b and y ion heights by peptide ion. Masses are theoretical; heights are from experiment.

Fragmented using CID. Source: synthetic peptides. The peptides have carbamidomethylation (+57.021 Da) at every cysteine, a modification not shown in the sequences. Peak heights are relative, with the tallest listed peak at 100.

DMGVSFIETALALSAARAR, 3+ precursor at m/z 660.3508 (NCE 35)
788.944 : 100 y15++
866.989 : 79 y17++
867.448 : 79 b17++
745.428 : 13 y14++
671.894 : 8 y13++
403.165 : 8 b4
304.096 : 8 b3
838.478 : 8 y16++
247.075 : 6 b2
615.352 : 2 y12++
490.197 : 2 b5
550.830 : 1 y11++
637.265 : 1 b6
750.349 : 1 b7
473.294 : 1 y4
500.307 : 1 y10++
464.788 : 1 y9++
631.363 : 1 y6
879.392 : 1 b8
316.185 : 1 y6++
408.246 : 1 y8++
272.669 : 1 y5++
402.257 : 1 y3
744.448 : 1 y7
815.485 : 1 y8
544.331 : 1 y5
246.156 : 1 y2
932.509 : 1 y18++
237.151 : 1 y4++
928.569 : 1 y9
372.727 : 1 y7++
980.439 : 1 b9
1051.476 : 1 b10
999.606 : 1 y10
1100.653 : 1 y11
1229.696 : 1 y12
1235.598 : 1 b12
1435.714 : 1 b14

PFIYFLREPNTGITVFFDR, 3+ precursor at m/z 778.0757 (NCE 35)
1044.549 : 100 y17++
988.007 : 95 y16++
832.941 : 28 y14++
954.504 : 24 y8
718.372 : 23 b12++
668.344 : 19 b5
784.399 : 19 y6
937.529 : 18 b7
689.861 : 17 b11++
584.283 : 17 y4
897.483 : 17 y7
698.349 : 16 y12++
683.351 : 16 y5
1066.572 : 15 b8
633.828 : 14 y11++
825.438 : 14 b14++
358.213 : 13 b3
874.972 : 11 b15++
639.338 : 11 b10++
1118.083 : 11 y18++
585.301 : 9 y10++
1055.552 : 9 y9
1079.554 : 9 b18++
245.128 : 8 b2
582.316 : 8 b9++
521.276 : 8 b4
469.268 : 8 b7++
948.506 : 6 b16++
342.179 : 6 y5++
437.214 : 5 y3
528.280 : 5 y9++
1277.668 : 4 b10
1169.595 : 4 y10
449.245 : 3 y7++
1266.648 : 3 y11
1022.041 : 3 b17++
1378.715 : 2 b11
1163.625 : 1 b9
1395.690 : 1 y12
781.428 : 1 b6
290.146 : 1 y2
1435.737 : 1 b12
1548.821 : 1 b13
1649.869 : 1 b14
219.111 : 1 y3++
774.914 : 1 b13++

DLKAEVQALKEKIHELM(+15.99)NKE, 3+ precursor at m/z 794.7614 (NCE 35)
1013.536 : 100 y17++
978.017 : 36 y16++
1077.583 : 21 y18++
913.496 : 20 y15++
916.419 : 18 y7
866.983 : 14 b15++
923.525 : 13 b16++
1054.064 : 12 b18++
779.360 : 12 y6
733.932 : 11 b13++
855.457 : 11 b8
650.318 : 10 y5
997.043 : 10 b17++
677.390 : 9 b12++
1029.503 : 9 y8
968.541 : 9 b9
428.232 : 9 b8++
428.250 : 9 b4
863.961 : 8 y14++
557.293 : 7 b5
390.184 : 7 y6++
390.198 : 7 y3
656.361 : 6 b6
802.462 : 5 b14++
784.420 : 4 b7
764.414 : 4 y12++
537.234 : 4 y4
643.824 : 4 y10++
579.303 : 4 y9++
458.713 : 3 y7++
613.343 : 3 b11++
1157.598 : 3 y9
515.255 : 3 y8++
1096.636 : 3 b10
548.822 : 3 b10++
1286.641 : 2 y10
276.155 : 2 y2
357.213 : 2 b3
1225.679 : 1 b11
1414.736 : 1 y11
799.932 : 1 y13++
1353.774 : 1 b12
229.118 : 1 b2
1527.820 : 1 y12
1466.858 : 1 b13
269.121 : 1 y4++
279.150 : 1 b5++
1598.857 : 1 y13

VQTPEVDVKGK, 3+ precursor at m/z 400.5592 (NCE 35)
486.772 : 100 y9++
436.248 : 18 y8++
228.134 : 14 b2
216.152 : 7 y4++
550.801 : 6 y10++
323.200 : 6 y6++
329.182 : 3 b3
546.325 : 3 y5
555.277 : 3 b5
431.298 : 1 y4
332.229 : 1 y3
273.666 : 1 y5++
645.393 : 1 y6
769.373 : 1 b7
204.134 : 1 y2
527.282 : 1 b10++
387.721 : 1 y7++
871.488 : 1 y8
774.436 : 1 y7
654.346 : 1 b6
426.235 : 1 b4
868.441 : 1 b8
147.113 : 1 y1
972.536 : 1 y9

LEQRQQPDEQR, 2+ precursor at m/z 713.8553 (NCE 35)
592.792 : 100 y9++
995.490 : 75 b8
432.220 : 47 y3
1124.533 : 32 b9
303.178 : 31 y2
644.300 : 22 y5
783.411 : 16 b6
657.313 : 15 y10++
626.799 : 11 b10++
655.352 : 10 b5
772.358 : 9 y6
1252.592 : 9 b10
900.417 : 7 y7
371.193 : 6 b3
527.294 : 5 b4
547.247 : 3 y4
392.209 : 2 b6++
498.249 : 1 b8++
880.464 : 1 b7
1313.619 : 1 y10

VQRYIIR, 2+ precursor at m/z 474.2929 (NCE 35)
773.467 : 100 b6
175.119 : 46 y1
660.383 : 46 b5
564.350 : 44 y4
384.235 : 13 b3
228.134 : 10 b2
360.729 : 10 y5++
401.287 : 9 y3
288.203 : 9 y2
424.759 : 8 y6++
547.299 : 7 b4
330.695 : 5 b5++
720.452 : 3 y5
387.237 : 1 b6++
274.153 : 1 b4++
282.679 : 1 y4++

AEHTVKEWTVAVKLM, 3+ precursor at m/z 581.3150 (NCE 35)
561.343 : 100 y5
796.943 : 63 b14++
660.411 : 56 y6
541.767 : 55 b9++
771.429 : 53 y13++
538.262 : 53 b5
538.794 : 53 y9++
490.306 : 47 y4
761.459 : 41 y7
676.354 : 38 b12++
491.243 : 37 b8++
626.820 : 29 b11++
474.273 : 23 y8++
391.237 : 23 y3
740.401 : 19 b13++
263.142 : 17 y2
591.301 : 16 b10++
439.194 : 16 b4
201.087 : 15 b2
338.146 : 15 b3
398.203 : 11 b7++
981.479 : 11 b8
795.400 : 10 b7
652.376 : 10 y11++
666.357 : 9 b6
333.682 : 9 b6++
602.842 : 8 y10++
381.233 : 8 y7++
330.709 : 5 y6++
1082.526 : 4 b9
947.538 : 3 y8
281.175 : 3 y5++
1252.632 : 2 b11
1076.581 : 2 y9
1351.700 : 2 b12
1181.595 : 1 b10
196.122 : 1 y3++
1204.676 : 1 y10

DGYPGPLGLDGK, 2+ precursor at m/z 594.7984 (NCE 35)
853.478 : 100 y9
427.243 : 71 y9++
336.119 : 25 b3
508.774 : 6 y10++
756.425 : 4 y8
700.330 : 2 b7
489.267 : 2 y5
319.161 : 2 y3
699.404 : 2 y7
870.436 : 2 b9
433.172 : 2 b4
490.193 : 1 b5
757.352 : 1 b8
985.463 : 1 b10
537.285 : 1 y11++
204.134 : 1 y2
587.246 : 1 b6
432.245 : 1 y4
1042.484 : 1 b11
173.056 : 1 b2
350.205 : 1 y7++
1016.541 : 1 y10
602.351 : 1 y6

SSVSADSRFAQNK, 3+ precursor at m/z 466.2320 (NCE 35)
611.812 : 100 y11++
562.278 : 93 y10++
425.730 : 26 y7++
460.251 : 18 y4
518.762 : 15 y9++
175.071 : 9 b2
483.244 : 6 y8++
655.328 : 5 y12++
147.113 : 3 y1
547.236 : 3 b6
361.172 : 3 b4
274.140 : 2 b3
607.320 : 2 y5
395.688 : 2 b8++
432.209 : 2 b5
568.770 : 1 b11++
389.214 : 1 y3
382.214 : 1 y6++
634.268 : 1 b7
504.741 : 1 b10++
625.792 : 1 b12++
304.164 : 1 y5++
261.156 : 1 y2
790.369 : 1 b8
763.421 : 1 y6
195.111 : 1 y3++
850.453 : 1 y7
469.222 : 1 b9++
937.437 : 1 b9
131.081 : 1 y2++

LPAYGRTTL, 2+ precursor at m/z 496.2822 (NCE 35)
439.740 : 100 y8++
781.420 : 26 y7
710.383 : 14 y6
547.320 : 14 y5
430.735 : 7 b8++
211.144 : 6 b2
878.473 : 5 y8
445.245 : 5 b4
391.214 : 4 y7++
282.181 : 4 b3
860.462 : 1 b8
355.695 : 1 y6++
490.298 : 1 y4
658.367 : 1 b6
759.415 : 1 b7
233.150 : 1 y2
380.211 : 1 b7++
334.197 : 1 y3
502.266 : 1 b5
329.687 : 1 b6++

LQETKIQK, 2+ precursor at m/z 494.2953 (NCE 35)
746.441 : 100 y6
472.240 : 56 b4
242.150 : 31 b2
617.398 : 25 y5
437.753 : 19 y7++
371.193 : 12 b3
841.478 : 12 b7
713.419 : 8 b6
388.255 : 7 y3
373.724 : 7 y6++
600.335 : 6 b5
275.171 : 4 y2
357.213 : 4 b6++
516.350 : 4 y4
147.113 : 3 y1
874.499 : 3 y7
421.243 : 1 b7++
309.203 : 1 y5++